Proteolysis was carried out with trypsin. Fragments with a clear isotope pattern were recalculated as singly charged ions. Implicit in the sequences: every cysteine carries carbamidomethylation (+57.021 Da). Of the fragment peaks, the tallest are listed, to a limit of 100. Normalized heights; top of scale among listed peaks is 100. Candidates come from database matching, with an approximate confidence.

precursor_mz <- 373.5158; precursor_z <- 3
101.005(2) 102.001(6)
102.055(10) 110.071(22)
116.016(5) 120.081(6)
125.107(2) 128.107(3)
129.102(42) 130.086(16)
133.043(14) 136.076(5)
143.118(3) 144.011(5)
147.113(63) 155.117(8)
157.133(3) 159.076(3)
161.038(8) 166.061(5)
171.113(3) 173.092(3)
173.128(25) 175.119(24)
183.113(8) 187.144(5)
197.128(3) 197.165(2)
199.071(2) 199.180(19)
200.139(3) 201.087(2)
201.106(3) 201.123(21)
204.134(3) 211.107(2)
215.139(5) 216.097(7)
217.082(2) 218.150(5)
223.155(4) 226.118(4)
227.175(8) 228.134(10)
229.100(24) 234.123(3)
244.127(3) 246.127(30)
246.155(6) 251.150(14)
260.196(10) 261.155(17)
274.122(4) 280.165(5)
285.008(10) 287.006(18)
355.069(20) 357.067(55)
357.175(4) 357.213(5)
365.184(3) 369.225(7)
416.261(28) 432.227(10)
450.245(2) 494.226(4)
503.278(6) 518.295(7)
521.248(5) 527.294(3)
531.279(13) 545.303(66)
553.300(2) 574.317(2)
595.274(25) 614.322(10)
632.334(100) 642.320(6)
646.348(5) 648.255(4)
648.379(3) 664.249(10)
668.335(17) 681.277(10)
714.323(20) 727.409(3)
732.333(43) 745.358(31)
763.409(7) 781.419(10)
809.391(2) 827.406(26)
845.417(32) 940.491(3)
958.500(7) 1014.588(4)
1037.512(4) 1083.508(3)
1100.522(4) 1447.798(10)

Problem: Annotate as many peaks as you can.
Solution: y1 +K (147.113); y2 +A (218.150); y3 +M[+15.9949] (365.184); y4 +E (494.226); y5 +T (595.274); y6 +H (732.333); y7 +L (845.417); y8 +I (958.500); b2 +CI (274.122); y1-H2O (129.102); y1-NH3 (130.086); y2-H2O (200.139); y2-NH3 (201.123); y5-CH4SO (531.279); y6-CH4SO (668.335); y6-H2O (714.323); y7-CH4SO (781.419); y7-H2O (827.406); y8-H2O (940.491); a1 (133.043); a2 (246.127); imm E (102.055); imm H (110.071)

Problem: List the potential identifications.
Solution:
1. CILHTEM[+15.9949]AK - firm

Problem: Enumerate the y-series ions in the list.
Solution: y1, y2, y3, y4, y5, y6, y7 and y8.

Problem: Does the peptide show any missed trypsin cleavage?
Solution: The peptide contains none.